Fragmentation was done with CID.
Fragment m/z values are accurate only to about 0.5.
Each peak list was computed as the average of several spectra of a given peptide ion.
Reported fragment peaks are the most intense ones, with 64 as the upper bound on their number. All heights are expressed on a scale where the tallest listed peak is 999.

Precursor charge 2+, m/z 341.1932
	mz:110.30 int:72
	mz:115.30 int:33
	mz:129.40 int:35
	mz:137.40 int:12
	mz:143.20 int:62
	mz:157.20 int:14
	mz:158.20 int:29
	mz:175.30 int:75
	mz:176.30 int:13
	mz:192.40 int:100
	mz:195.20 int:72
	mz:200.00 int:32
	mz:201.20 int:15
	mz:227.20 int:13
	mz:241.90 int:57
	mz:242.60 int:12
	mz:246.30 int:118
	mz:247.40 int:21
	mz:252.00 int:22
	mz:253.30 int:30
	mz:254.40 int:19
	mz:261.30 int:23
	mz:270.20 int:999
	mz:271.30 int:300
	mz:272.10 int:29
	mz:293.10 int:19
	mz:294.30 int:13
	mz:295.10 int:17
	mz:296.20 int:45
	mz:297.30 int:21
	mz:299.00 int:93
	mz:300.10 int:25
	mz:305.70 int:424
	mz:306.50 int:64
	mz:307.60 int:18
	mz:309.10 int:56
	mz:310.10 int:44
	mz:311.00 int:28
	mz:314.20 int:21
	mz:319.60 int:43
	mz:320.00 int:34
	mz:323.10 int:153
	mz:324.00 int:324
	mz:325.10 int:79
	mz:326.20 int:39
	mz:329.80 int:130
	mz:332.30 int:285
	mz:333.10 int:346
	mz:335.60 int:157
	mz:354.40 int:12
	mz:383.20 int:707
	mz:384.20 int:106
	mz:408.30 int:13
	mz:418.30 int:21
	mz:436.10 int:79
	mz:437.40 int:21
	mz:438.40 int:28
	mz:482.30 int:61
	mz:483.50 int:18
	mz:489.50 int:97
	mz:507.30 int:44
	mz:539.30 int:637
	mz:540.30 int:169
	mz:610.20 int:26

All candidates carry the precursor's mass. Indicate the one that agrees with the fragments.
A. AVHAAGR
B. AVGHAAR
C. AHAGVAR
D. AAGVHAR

Pick D, AAGVHAR.

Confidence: 99%
Fragment annotation:
143.20: b2
175.30: y1
200.00: b3
246.30: y2
270.20: y5(2+)
299.00: b4
305.70: y6(2+)
332.30: prec-H2O(2+)
333.10: prec-NH3(2+)
383.20: y3
384.20: y3 13C
418.30: b5-H2O
436.10: b5
482.30: y4
507.30: b6
539.30: y5
540.30: y5 13C